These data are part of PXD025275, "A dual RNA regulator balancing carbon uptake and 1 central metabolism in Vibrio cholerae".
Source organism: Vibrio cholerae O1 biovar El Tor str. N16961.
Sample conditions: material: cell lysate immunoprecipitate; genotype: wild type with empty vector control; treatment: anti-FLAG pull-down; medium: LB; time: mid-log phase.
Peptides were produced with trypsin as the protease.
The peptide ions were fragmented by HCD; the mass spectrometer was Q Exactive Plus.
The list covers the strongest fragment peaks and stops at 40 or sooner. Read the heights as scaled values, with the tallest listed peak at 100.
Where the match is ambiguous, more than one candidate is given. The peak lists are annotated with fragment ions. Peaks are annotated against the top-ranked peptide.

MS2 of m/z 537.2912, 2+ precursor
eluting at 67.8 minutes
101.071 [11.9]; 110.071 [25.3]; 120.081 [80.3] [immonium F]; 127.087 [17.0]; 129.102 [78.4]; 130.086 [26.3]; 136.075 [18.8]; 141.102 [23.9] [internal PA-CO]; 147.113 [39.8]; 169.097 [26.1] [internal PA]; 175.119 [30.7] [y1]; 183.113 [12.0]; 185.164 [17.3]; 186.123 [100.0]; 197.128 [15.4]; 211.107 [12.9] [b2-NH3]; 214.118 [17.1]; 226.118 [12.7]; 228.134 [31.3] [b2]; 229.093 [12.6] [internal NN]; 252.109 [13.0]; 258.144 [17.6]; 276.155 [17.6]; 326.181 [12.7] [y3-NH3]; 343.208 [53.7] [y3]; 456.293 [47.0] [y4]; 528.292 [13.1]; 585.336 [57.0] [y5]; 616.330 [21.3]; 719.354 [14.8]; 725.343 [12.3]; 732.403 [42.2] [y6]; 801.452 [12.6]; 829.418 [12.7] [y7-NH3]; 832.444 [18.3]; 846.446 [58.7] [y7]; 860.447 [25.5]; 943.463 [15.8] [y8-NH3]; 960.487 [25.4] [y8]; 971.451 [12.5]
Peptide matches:
  INNFEIPAR (confidence 0.99)
Modified residues: none
Formula: C48H76N14O14
Monoisotopic mass: 1072.5665 Da
Mass error: +1.2 ppm
Explained intensity: 49%
Backbone bonds with an ion: 7 of 8
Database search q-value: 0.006
Protein match: Energy-dependent translational throttle protein EttA (ettA, Q9KU31)
Taxon: Vibrio cholerae